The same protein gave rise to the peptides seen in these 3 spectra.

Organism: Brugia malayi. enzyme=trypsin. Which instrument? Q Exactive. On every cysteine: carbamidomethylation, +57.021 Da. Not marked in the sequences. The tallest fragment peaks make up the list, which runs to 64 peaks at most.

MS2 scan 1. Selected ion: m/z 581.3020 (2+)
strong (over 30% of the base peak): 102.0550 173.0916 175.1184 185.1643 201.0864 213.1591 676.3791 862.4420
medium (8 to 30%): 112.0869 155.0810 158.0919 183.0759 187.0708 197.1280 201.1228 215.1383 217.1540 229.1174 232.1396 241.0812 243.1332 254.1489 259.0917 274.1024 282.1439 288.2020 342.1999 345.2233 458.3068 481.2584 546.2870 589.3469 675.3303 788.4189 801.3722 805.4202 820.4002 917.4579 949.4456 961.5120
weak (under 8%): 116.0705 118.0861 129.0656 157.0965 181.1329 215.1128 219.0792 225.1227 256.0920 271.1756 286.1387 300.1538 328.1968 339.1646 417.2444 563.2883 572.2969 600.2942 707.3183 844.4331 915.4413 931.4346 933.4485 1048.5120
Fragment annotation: y1 +R at 175.1184; y2 +G at 232.1396; y3 +L at 345.2233; y4 +L at 458.3068; y5 +M at 589.3469; y6 +S at 676.3791; y7 +E at 805.4202; y8 +G at 862.4420; y9 +V at 961.5120; y9++ at 481.2584; b2 +EA at 201.0864; b3 +V at 300.1538; y1-NH3 at 158.0919; y2-NH3 at 215.1128; y3-NH3 at 328.1968; y8-H2O at 844.4331; b2-H2O at 183.0759; b3-H2O at 282.1439; b4-H2O at 339.1646; a1 at 102.0550; a2 at 173.0916; p-H2O++ at 572.2969; int(VG) at 157.0965; int(GE) at 187.0708; int(SM) at 219.0792; int(GES-H2O) at 256.0920; int(GES) at 274.1024; int(VGE) at 286.1387; immonium R-NH3 at 112.0869
Top hit: EAVGESMLLGR
Reliability: very high, 99%

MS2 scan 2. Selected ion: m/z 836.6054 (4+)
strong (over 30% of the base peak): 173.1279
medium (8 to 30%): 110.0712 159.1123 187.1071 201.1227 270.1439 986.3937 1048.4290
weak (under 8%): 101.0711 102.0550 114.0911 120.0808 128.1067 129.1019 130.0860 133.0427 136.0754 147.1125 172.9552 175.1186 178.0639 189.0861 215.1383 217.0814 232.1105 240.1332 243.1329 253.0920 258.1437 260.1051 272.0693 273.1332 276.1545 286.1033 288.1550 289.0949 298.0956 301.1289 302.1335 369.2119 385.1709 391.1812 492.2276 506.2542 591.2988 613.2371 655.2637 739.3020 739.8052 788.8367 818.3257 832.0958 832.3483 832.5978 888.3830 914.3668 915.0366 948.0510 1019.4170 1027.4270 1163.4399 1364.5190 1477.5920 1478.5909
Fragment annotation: y1 +K at 147.1125; y2 +E at 276.1545; y3 +D at 391.1812; y4 +T at 492.2276; y5 +V at 591.2988; y7 +HC at 888.3830; y9 +CD at 1163.4399; y11 +SN at 1364.5190; y12 +L at 1477.5920; y12++ at 739.3020; y13++ +V at 788.8367; y22+++ at 914.3668; y23+++ +T at 948.0510; y24+++ +D at 986.3937; y25+++ +V at 1019.4170; y26+++ +S at 1048.4290; b2 +SI at 201.1227; b3 +S at 288.1550; y1-H2O at 129.1019; y1-NH3 at 130.0860; y2-H2O at 258.1437; b3-H2O at 270.1439; b4-H2O at 369.2119; a2 at 173.1279; p-H2O++++ at 832.0958; p-NH3++++ at 832.3483; int(SV-CO) at 159.1123; int(SV) at 187.1071; int(TS) at 189.0861; int(DT) at 217.0814; int(CV-CO) at 232.1105; int(DH) at 253.0920; int(CV) at 260.1051; int(HY-CO) at 273.1332; int(QC) at 289.0949; int(HC) at 298.0956; int(HY) at 301.1289; int(SVD) at 302.1335; immonium Q at 101.0711; immonium E at 102.0550; immonium H at 110.0712; immonium C(cam) at 133.0427; immonium Y at 136.0754; y12++ M+1 at 739.8052; p-NH3++++ M+1 at 832.5978; y12 M+1 at 1478.5909
Top hit: SISVDTSVDHYM(+15.99)QCQVLSNCDHCVTDEK
Reliability: very high, 98%

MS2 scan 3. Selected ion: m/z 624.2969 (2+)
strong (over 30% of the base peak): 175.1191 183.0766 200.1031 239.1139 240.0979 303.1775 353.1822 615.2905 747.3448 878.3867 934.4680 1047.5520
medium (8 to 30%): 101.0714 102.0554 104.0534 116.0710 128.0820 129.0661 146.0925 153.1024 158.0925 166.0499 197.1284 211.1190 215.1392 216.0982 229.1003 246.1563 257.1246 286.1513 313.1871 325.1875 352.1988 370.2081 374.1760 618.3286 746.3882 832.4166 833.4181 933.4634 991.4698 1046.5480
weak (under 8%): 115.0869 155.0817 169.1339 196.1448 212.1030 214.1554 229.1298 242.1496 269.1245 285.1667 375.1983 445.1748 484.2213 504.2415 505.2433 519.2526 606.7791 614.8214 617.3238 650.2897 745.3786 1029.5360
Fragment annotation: y1 +R at 175.1191; y2 +Q at 303.1775; y4 +TD at 519.2526; y5 +M at 650.2897; y6 +P at 747.3448; y6++ at 374.1760; y7 +M at 878.3867; y8 +I at 991.4698; b2 +QQ at 257.1246; b3 +I at 370.2081; y1-NH3 at 158.0925; y2-H2O at 285.1667; y2-NH3 at 286.1513; b2-H2O at 239.1139; b2-NH3 at 240.0979; b3-H2O at 352.1988; b3-NH3 at 353.1822; b4-NH3 at 484.2213; a1 at 101.0714; a2 at 229.1298; p-H2O++ at 615.2905; int(QI-CO) at 214.1554; int(MP) at 229.1003; int(QI) at 242.1496; int(PMTD) at 445.1748; immonium M at 104.0534
Top hit: QQIMPMTDQR
Reliability: very high, 99%
Another precursor seems to contribute: AQLTSQLEEAR/2 at m/z 623.33, with b2 at 200.1031; y2 at 246.1563; b3 at 313.1871; y3 at 375.1983; y4 at 504.2415; y5 at 617.3238; y6 at 745.3786; y7 at 832.4166; y8 at 933.4634; y9 at 1046.5480

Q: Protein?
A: Bm5053 (Bm5053, A0A0H5SEQ6).

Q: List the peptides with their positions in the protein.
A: EAVGESMLLGR (262-272), SISVDTSVDHYMQCQVLSNCDHCVTDEK (384-411), QQIMPMTDQR (573-582).

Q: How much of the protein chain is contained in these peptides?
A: Coverage: 49 of 602 residues, 8%.